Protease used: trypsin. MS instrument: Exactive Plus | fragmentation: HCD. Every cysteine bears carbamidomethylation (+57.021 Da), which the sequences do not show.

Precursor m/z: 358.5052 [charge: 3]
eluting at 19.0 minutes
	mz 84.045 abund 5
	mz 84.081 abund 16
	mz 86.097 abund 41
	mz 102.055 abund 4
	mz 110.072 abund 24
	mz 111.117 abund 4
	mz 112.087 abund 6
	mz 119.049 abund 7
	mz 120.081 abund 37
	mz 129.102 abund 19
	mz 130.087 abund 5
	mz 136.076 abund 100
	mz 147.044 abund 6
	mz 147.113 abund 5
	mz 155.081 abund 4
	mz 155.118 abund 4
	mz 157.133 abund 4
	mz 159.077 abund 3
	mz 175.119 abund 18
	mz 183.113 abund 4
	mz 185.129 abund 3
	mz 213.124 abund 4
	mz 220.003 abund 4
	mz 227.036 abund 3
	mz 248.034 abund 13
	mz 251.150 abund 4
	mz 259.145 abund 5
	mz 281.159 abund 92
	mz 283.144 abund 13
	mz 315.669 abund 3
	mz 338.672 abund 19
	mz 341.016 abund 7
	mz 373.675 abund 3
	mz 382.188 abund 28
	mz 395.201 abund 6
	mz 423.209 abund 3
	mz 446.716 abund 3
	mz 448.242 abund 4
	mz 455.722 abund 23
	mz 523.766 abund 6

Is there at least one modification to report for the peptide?
Yes, the peptide is modified: deamidation on N4.

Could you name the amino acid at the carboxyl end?
Arginine [R].

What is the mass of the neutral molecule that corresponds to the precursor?
1072.494 Da, the result of (m/z minus 1.00728) times 3.

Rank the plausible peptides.
YFSN(+0.98)TRER (0.98)

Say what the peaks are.
84.045 → E-H2O immonium
102.055 → E immonium
112.087 → R-NH3 immonium
120.081 → F immonium
136.076 → Y immonium
175.119 → y1
281.159 → y4++
283.144 → a2
338.672 → y5++
373.675 → y6-NH3++
382.188 → y6++
446.716 → y7-H2O++
455.722 → y7++

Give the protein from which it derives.
Hemerythrin HHE cation binding domain protein (Moth_1931, Q2RH59), residues 311 to 318 (shared; other genes: 3).

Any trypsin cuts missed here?
Yes; the enzyme missed 1, after R6.